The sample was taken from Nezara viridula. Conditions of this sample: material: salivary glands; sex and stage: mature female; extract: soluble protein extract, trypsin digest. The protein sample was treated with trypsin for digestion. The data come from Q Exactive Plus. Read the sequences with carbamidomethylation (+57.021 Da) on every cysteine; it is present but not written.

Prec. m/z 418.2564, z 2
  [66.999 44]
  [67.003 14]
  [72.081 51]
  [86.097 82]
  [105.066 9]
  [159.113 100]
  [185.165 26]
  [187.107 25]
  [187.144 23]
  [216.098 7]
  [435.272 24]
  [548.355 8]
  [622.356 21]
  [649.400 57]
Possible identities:
  SVTIFIR - 0.95
Mods: none; Chemical formula: C39H66N10O10; Calculated mass: 834.4963 Da; Cleavages seen: 3 of 6; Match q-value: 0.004; Protein's organism: Nezara viridula; Precursor neutral mass: 834.498 Da; Order not fixed by the main ion series: S1-V2, F5-R7
Fragment matches: y3 at 435.272 | y4 at 548.355 | y5 at 649.400 | b2 at 187.107 | a2 at 159.113 | Imm-V at 72.081 | Imm-L/I at 86.097